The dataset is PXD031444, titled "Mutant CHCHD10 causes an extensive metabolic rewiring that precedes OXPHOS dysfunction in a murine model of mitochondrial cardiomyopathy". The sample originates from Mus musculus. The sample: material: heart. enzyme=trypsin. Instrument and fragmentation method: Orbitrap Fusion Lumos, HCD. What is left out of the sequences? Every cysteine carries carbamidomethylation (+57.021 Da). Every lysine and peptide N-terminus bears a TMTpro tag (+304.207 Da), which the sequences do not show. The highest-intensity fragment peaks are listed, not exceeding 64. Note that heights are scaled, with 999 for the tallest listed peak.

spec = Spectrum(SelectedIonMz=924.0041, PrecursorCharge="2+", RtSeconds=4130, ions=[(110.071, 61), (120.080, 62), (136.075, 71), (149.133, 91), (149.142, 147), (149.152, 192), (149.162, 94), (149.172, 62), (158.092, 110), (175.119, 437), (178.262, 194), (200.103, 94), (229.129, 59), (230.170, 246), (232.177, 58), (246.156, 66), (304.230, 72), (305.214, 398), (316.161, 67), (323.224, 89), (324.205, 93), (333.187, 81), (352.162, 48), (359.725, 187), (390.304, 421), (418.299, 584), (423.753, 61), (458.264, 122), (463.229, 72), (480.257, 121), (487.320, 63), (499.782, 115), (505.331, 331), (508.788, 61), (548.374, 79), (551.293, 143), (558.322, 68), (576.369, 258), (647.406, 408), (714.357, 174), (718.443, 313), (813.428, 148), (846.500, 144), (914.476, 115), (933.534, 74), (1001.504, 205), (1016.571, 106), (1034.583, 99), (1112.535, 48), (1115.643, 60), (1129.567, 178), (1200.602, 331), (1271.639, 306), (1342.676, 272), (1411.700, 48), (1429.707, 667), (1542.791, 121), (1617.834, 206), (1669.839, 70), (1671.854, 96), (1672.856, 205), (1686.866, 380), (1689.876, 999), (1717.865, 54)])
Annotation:
mz,ion
175.12,y1
246.16,y2
333.19,y3
480.26,y4
551.29,y5
714.36,y6
813.43,y7
914.48,y8
1001.50,y9
1129.57,y10
1200.60,y11
1271.64,y12
1342.68,y13
1429.71,y14
418.30,b1
505.33,b2
576.37,b3
647.41,b4
718.44,b5
846.50,b6
933.53,b7
1034.58,b8
158.09,y1-NH3
229.13,y2-NH3
316.16,y3-NH3
463.23,y4-NH3
1112.54,y10-NH3
1411.70,y14-H2O
487.32,b2-H2O
1016.57,b8-H2O
1115.64,b9-H2O
390.30,a1
548.37,a3
200.10,int. AQ
120.08,immonium F
136.08,immonium Y
305.21,whole tag
Top candidate: LSAAAQSTVYAFSAR, 99%
Monoisotopic mass: 1845.9910 Da
From protein: Glutathione peroxidase 1 (Gpx1, P11352)
Protein's organism: Mus musculus
Residues the ladder does not order: none